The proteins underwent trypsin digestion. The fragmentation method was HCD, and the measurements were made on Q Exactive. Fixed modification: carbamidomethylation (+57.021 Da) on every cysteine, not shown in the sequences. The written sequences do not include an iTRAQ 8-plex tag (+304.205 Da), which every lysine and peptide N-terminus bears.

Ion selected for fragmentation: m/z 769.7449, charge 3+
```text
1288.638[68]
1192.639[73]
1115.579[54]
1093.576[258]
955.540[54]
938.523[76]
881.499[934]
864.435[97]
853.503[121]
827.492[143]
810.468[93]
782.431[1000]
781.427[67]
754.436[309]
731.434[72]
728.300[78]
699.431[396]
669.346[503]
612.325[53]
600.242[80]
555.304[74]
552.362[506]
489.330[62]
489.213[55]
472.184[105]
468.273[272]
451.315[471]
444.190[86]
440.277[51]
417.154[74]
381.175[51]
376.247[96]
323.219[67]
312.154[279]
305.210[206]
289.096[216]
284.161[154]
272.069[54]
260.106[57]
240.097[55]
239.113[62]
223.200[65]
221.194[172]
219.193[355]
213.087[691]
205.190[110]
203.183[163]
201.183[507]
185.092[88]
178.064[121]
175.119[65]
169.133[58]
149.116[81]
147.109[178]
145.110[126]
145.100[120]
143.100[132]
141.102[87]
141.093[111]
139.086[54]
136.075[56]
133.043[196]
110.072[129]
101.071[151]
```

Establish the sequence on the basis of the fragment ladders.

The precursor ion (m/z 769.7449, charge 3+) has a neutral mass of 2306.213 Da.

The y-ion series, read from the C-terminus, with a start of 19.018 (water plus a proton):
y1 451.315: +432.297 = K(+304.21)
y2 552.362: +101.047 = T
y3 699.431: +147.069 = F
y4 827.492: +128.061 = Q
y5 955.540: +128.048 = Q
y6 1115.579: +160.039 = C(+57.02)
From the final y ion to the whole peptide (MH+): 1191.64 = a gap, not read here

b series | from N-terminus | start H+ (1.007):
b1 468.273: +467.266 = Y with the terminal +304.21
b2 555.304: +87.031 = S
b3 612.325: +57.021 = G
b4 669.346: +57.021 = G
b5 782.431: +113.085 = L/I
b6 881.499: +99.068 = V
b8 1093.576: +212.077 = maybe D + P; order not shown
b9 1192.639: +99.063 = V

What the steps support is YSGGLV<212.077>VCQQFTK; they leave the rest open. Leu and Ile weigh the same, so both are written L.

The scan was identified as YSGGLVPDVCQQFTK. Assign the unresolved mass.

Gap 212.077 -> PD (212.080)
Peptide mass: 2306.219 Da (calculated).

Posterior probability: 99%
Ions assigned: imm. Q 101.071 | imm. C(cam) 133.043 | imm. Y 136.075 | PD-CO internal 185.092 | PD internal 213.087 | VC internal 260.106 | CQ internal 289.096 | tag ion 305.210 | VPD internal 312.154 | CQQ internal 417.154 | a1 440.277 | y1 451.315 | b1 468.273 | PDVC internal 472.184 | y2 552.362 | b2 555.304 | PDVCQ internal 600.242 | b3 612.325 | b4 669.346 | y3 699.431 | PDVCQQ internal 728.300 | a5 754.436 | b5 782.431 | y4-NH3 810.468 | y4 827.492 | a6 853.503 | b6 881.499 | y5-NH3 938.523 | y5 955.540 | b8 1093.576 | y6 1115.579 | b9 1192.639